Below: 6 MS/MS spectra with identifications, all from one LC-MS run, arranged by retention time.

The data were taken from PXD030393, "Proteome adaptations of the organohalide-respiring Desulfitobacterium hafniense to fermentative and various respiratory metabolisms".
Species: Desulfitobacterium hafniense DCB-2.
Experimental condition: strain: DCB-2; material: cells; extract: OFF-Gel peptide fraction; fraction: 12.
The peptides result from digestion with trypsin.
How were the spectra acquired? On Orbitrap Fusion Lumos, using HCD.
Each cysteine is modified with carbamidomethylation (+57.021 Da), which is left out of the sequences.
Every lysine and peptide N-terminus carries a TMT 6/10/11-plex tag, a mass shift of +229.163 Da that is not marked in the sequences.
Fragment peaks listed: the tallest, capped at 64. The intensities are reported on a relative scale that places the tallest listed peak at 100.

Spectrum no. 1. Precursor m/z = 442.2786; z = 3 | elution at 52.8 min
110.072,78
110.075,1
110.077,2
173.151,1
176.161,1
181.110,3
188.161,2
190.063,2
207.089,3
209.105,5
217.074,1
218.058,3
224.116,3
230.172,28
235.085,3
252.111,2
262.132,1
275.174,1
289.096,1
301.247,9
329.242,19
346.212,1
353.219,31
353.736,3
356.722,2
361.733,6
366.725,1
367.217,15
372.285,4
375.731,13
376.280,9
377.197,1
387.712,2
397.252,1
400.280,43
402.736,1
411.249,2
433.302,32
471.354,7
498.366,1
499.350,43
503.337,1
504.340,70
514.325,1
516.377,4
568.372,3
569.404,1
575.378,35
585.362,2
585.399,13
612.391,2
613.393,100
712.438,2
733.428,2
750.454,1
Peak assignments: 376.280 y1+ +K, 433.302 y2+ +G, 504.340 y3+ +A, 575.378 y4+ +A, 712.438 y5+ +H, 356.722 y5++, 329.242 b1+ +V, 400.280 b2+ +A, 499.350 b3+ +V, 613.393 b4+ +N, 750.454 b5+ +H, 375.731 b5++, 411.249 b6++ +A, 733.428 b5-NH3+, 366.725 b5-H2O++, 367.217 b5-NH3++, 402.736 b6-NH3++, 301.247 a1+, 372.285 a2+, 471.354 a3+, 585.399 a4+, 181.110 internal HA-CO, 209.105 internal HA, 224.116 internal NH-CO, 252.111 internal NH, 110.072 imm. H, 230.172 tag ion
Potential peptides:
1. VAVNHAAGK (0.99)
Calculated monoisotopic mass: 1323.8029 Da
Bonds covered: 8 of 8
Residues the ladder does not order: none

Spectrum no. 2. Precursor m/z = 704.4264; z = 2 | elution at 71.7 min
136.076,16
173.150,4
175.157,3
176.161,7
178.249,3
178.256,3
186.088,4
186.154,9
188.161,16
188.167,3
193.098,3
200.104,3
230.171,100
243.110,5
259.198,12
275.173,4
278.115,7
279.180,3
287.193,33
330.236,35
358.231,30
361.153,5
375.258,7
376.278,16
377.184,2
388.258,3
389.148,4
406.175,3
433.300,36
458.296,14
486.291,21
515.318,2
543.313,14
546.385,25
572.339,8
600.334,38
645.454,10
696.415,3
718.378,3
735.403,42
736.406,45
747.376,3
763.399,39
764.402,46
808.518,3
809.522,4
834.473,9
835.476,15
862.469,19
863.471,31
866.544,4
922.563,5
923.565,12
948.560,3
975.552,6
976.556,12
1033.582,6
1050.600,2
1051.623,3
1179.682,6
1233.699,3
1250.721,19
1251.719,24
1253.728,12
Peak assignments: 376.278 y1+ +K, 433.300 y2+ +G, 546.385 y3+ +L, 645.454 y4+ +V, 808.518 y5+ +Y, 922.563 y7+ +GG, 287.193 b1+ +G, 358.231 b2+ +A, 486.291 b3+ +Q, 543.313 b4+ +G, 600.334 b5+ +G, 763.399 b6+ +Y, 862.469 b7+ +V, 975.552 b8+ +L, 259.198 a1+, 330.236 a2+, 458.296 a3+, 515.318 a4+, 572.339 a5+, 735.403 a6+, 834.473 a7+, 186.088 internal QG, 200.104 internal AQ, 243.110 internal QGG, 278.115 internal GGY, 377.184 internal GGYV, 406.175 internal QGGY, 136.076 imm. Y, 230.171 tag ion, 809.522 y5+ M+1
Potential peptides:
1. GAQGGYVLGK (0.99)
Calculated monoisotopic mass: 1406.8287 Da
Bonds covered: 9 of 9
Residues the ladder does not order: none

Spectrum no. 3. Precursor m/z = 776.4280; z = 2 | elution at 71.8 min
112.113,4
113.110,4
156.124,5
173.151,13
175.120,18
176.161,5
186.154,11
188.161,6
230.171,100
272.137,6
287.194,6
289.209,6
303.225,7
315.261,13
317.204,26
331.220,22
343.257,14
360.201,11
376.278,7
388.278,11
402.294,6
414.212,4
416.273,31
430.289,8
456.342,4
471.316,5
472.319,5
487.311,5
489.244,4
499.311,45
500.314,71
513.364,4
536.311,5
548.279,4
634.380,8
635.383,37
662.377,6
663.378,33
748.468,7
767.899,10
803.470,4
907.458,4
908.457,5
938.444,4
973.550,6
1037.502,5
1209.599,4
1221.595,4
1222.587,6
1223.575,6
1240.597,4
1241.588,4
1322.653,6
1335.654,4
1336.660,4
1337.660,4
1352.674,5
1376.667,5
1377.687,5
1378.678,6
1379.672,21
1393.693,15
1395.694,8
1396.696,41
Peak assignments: 376.278 y1+ +K, 536.311 y2+ +C, 938.444 y6+, 1209.599 y9+ +LGT, 343.257 b1+ +I, 456.342 b2+ +L, 513.364 b3+ +G, 315.261 a1+, 230.171 tag ion
Potential peptides:
1. ILGTGCANCK (0.90)
Calculated monoisotopic mass: 1550.8315 Da
Bonds covered: 6 of 9
Residues the ladder does not order: G5-N8

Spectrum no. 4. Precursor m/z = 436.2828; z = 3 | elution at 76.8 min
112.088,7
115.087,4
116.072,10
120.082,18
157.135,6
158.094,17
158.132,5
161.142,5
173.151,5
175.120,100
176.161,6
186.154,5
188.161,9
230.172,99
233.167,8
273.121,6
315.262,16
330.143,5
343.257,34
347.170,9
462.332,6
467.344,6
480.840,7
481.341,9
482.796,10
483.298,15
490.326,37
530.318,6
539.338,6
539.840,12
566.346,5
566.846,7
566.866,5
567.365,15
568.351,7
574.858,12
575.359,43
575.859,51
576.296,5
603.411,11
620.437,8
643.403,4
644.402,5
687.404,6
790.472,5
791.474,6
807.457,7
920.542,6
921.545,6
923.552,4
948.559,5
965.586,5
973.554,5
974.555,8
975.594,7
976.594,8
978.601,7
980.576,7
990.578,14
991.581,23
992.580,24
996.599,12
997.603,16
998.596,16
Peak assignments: 175.120 y1+ +R, 347.170 y3+ +GD, 482.796 y6++ +FLK, 343.257 b1+ +L, 490.326 b2+ +F, 603.411 b3+ +L, 480.840 b4++ +K, 566.866 b6++ +GD, 158.094 y1-NH3+, 273.121 y2-NH3+, 330.143 y3-NH3+, 687.404 y4-NH3+, 315.262 a1+, 462.332 a2+, 530.318 internal KGD, 643.403 internal LKGD, 112.088 imm. R-NH3, 120.082 imm. F, 230.172 tag ion
Potential peptides:
1. LFLKGDR (0.95)
Calculated monoisotopic mass: 1305.8175 Da
Bonds covered: 5 of 6
Residues the ladder does not order: G5-D6

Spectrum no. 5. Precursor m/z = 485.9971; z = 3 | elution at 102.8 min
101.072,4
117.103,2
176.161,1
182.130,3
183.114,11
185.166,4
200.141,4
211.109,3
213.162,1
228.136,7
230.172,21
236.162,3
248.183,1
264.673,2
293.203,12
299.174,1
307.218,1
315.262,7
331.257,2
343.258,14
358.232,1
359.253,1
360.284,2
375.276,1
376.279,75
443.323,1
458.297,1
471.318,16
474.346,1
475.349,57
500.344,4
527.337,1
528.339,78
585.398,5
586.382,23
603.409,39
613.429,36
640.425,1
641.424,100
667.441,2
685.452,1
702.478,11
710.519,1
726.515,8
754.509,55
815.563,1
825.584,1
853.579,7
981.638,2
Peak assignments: 376.279 y1+ +K, 475.349 y2+ +V, 603.409 y3+ +Q, 702.478 y4+ +V, 815.563 y5+ +L, 343.258 b1+ +I, 471.318 b2+ +Q, 528.339 b3+ +G, 641.424 b4+ +L, 754.509 b5+ +L, 853.579 b6+ +V, 981.638 b7+ +Q, 359.253 y1-NH3+, 585.398 y3-H2O+, 586.382 y3-NH3+, 685.452 y4-NH3+, 315.262 a1+, 443.323 a2+, 500.344 a3+, 613.429 a4+, 726.515 a5+, 825.584 a6+, 185.166 internal LV-CO, 200.141 internal VQ-CO, 213.162 internal LV, 228.136 internal VQ, 299.174 internal QGL, 101.072 imm. Q, 230.172 tag ion
Potential peptides:
1. IQGLLVQVK (0.99)
Calculated monoisotopic mass: 1454.9590 Da
Bonds covered: 8 of 8
Residues the ladder does not order: none

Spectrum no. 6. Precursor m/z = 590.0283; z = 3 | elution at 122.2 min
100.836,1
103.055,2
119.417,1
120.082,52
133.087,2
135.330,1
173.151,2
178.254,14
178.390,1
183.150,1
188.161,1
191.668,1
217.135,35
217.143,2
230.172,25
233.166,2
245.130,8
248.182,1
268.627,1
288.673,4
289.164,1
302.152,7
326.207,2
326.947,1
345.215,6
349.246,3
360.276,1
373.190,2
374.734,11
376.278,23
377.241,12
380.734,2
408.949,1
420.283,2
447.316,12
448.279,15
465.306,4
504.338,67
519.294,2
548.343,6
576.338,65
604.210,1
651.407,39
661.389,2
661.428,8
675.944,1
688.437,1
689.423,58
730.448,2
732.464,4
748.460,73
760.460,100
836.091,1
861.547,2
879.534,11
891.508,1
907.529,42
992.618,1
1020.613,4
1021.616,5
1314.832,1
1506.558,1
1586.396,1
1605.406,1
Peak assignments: 376.278 y1+ +K, 447.316 y2+ +A, 504.338 y3+ +G, 651.407 y4+ +F, 326.207 y4++, 748.460 y5+ +P, 374.734 y5++, 861.547 y6+ +I, 377.241 b1+ +F, 448.279 b2+ +A, 576.338 b3+ +Q, 689.423 b4+ +L, 760.460 b5+ +A, 907.529 b6+ +F, 1020.613 b7+ +I, 349.246 a1+, 420.283 a2+, 548.343 a3+, 661.428 a4+, 732.464 a5+, 879.534 a6+, 992.618 a7+, 217.135 internal PF-CO, 245.130 internal PF, 302.152 internal PFG, 373.190 internal PFGA, 120.082 imm. F, 230.172 tag ion, 1021.616 b7+ M+1
Potential peptides:
1. FAQLAFIPFGAK (0.99)
Calculated monoisotopic mass: 1767.0489 Da
Bonds covered: 11 of 11
Residues the ladder does not order: none